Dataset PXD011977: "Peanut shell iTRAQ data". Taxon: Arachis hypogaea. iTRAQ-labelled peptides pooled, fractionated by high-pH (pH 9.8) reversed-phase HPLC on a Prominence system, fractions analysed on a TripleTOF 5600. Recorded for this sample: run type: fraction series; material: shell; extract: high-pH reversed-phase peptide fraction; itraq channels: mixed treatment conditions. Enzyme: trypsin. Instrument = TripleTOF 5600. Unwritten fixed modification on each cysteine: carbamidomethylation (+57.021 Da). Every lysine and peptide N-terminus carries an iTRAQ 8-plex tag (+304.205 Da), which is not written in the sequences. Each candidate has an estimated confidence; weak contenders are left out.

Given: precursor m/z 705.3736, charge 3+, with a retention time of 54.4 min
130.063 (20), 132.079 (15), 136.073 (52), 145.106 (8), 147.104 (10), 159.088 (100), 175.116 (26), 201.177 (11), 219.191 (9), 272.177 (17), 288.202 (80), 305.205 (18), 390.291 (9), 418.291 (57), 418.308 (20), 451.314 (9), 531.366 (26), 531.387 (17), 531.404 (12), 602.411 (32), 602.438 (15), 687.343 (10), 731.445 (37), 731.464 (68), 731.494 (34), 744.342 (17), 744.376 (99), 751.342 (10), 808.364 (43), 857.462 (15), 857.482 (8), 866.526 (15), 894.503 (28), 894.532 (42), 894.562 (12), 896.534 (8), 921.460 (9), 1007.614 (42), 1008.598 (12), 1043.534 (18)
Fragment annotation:
- y1 +R, 175.116
- y2 +I, 288.202
- y7, 751.342
- y8 +G, 808.364
- y9 +I, 921.460
- b1 +I, 418.291
- b2 +I, 531.387
- b3 +A, 602.411
- b4 +E, 731.464
- b5 +Y, 894.532
- b6 +I, 1007.614
- y7-CH4SO, 687.343
- y10-CH4SO, 1043.534
- a5, 866.526
Peptide: IIAEYIWIGGSGM[Oxidation]DIR (99%)
Chemical formula: C89[13C]7H152N23[15N]O27S; Precursor mass error: -9.2 ppm; Intensity explained: 43%; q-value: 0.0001; Residues whose order the peaks leave open: G10-D14